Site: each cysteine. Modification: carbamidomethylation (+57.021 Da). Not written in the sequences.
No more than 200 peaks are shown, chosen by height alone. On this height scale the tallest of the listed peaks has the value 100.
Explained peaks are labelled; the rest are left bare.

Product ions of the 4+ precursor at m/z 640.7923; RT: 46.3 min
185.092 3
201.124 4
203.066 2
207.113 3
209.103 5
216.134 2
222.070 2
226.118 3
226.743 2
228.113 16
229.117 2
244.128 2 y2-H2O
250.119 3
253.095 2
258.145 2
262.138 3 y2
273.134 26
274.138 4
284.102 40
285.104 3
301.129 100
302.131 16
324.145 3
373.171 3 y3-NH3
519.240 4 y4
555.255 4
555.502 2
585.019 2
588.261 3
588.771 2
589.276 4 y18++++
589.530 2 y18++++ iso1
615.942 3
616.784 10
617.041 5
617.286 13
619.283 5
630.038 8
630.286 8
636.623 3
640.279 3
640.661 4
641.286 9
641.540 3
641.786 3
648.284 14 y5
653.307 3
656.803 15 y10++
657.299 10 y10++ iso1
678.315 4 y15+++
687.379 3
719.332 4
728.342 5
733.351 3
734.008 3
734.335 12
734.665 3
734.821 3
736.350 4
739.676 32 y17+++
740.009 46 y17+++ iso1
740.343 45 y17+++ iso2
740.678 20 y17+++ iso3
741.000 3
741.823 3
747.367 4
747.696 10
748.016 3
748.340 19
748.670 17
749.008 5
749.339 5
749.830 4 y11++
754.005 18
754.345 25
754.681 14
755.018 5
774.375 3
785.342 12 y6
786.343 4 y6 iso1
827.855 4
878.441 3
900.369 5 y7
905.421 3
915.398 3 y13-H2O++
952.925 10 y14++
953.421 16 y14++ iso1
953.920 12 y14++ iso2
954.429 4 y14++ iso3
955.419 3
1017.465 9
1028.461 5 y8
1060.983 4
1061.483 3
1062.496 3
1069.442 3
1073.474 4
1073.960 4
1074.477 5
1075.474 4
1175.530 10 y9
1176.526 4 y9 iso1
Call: (carb)-YHPSKGYWWHFKDHEEQDK
Confidence in the match: probable
Not ruled out: YHPSK(carb)GYWWHFKDHEEQDK (outside chance)
The fragments leave the site open.
Modifications: carbamylation on the N-terminus; Theoretical neutral mass: 2559.1356 Da; Mass error: +1.8 ppm; Neutral mass: 2559.140 Da; Stretches of unproven order: P3-S4, G6-W8, E16-Q17, D18-K19

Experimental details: The origin of the sample is Homo sapiens. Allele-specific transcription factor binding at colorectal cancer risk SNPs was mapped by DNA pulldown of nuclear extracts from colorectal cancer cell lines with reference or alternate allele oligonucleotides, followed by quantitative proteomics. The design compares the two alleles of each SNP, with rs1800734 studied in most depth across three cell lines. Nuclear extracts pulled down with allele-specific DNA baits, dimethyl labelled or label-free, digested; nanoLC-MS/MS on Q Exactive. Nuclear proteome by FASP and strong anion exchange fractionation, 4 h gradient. Digest: trypsin. Fragmentation type: HCD.